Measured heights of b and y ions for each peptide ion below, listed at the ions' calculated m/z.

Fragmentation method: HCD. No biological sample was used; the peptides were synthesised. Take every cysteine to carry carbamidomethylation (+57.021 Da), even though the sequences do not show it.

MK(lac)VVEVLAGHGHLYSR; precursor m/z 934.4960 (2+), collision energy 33
175.119 38 y1
332.164 100 b2
431.232 68 b3
538.298 16 y4
659.343 14 b5
732.379 24 y6
869.438 31 y7
926.459 58 y8
997.496 71 y9
1110.580 77 y10
1209.649 49 y11
1338.691 61 y12
1437.760 49 y13
1536.828 28 y14

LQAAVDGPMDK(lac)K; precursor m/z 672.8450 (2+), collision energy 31
147.113 29 y1
242.150 100 b2
313.187 52 b3
347.229 32 y2
384.224 44 b4
462.256 14 y3
481.237 1 y8 2+
483.293 5 b5
516.755 1 y9 2+
552.274 5 y10 2+
593.296 3 y4
690.349 11 y5
747.371 61 y6
862.398 41 y7
961.466 34 y8
1032.503 19 y9
1103.540 65 y10
1231.599 7 y11

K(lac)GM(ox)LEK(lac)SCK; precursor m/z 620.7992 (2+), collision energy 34
147.113 76 y1
258.145 88 b2
405.180 100 b3
518.264 19 b4
1040.475 58 y8

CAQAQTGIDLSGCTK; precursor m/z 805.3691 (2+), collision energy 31
147.113 21 y1
232.075 37 b2
248.160 3 y2
360.134 100 b3
408.191 8 y3
431.171 27 b4
465.213 21 y4
552.245 10 y5
559.229 14 b5
590.287 14 y11 2+
665.329 11 y6
780.356 15 y7
893.440 6 y8
950.461 35 y9
1051.509 35 y10
1179.567 17 y11
1202.547 1 b12
1250.604 16 y12
1378.663 2 y13

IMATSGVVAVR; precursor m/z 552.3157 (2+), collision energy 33
175.119 47 y1
245.132 30 b2
316.169 5 b3
444.293 10 y4
543.361 6 y5
600.383 17 y6
687.415 27 y7
788.462 36 y8
859.500 100 y9
990.540 26 y10

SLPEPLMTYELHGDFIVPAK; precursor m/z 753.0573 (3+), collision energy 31
147.113 33 y1
201.123 20 b2
218.150 11 y2
315.203 100 y3
395.229 1 y7 2+
414.271 9 y4
427.219 1 b4
492.269 7 y9 2+
527.355 1 y5
613.332 1 y11 2+
637.356 10 b6
674.424 2 y6
694.864 3 y12 2+
706.350 1 b12 2+
810.908 17 y14 2+
846.472 12 y8
867.450 5 y15 2+
915.977 22 y16 2+
922.450 2 b16 2+
971.985 3 b17 2+
980.498 2 y17 2+
983.531 12 y9
1020.511 4 b18 2+
1029.024 2 y18 2+
1085.566 7 y19 2+
1096.615 3 y10
1225.658 5 y11
1489.769 6 y13
1620.809 1 y14

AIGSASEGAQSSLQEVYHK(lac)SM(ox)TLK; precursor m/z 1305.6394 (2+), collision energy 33
147.113 36 y1
185.128 50 b2
242.150 34 b3
260.197 27 y2
329.182 28 b4
595.312 60 y5
744.352 29 b9
795.428 80 y6
872.411 60 b10
932.487 100 y7
997.996 44 y17 2+
1095.550 90 y8
1194.619 30 y9
1287.618 26 b14
1323.661 58 y10
1451.720 27 y11
1651.836 49 y13
1738.868 31 y14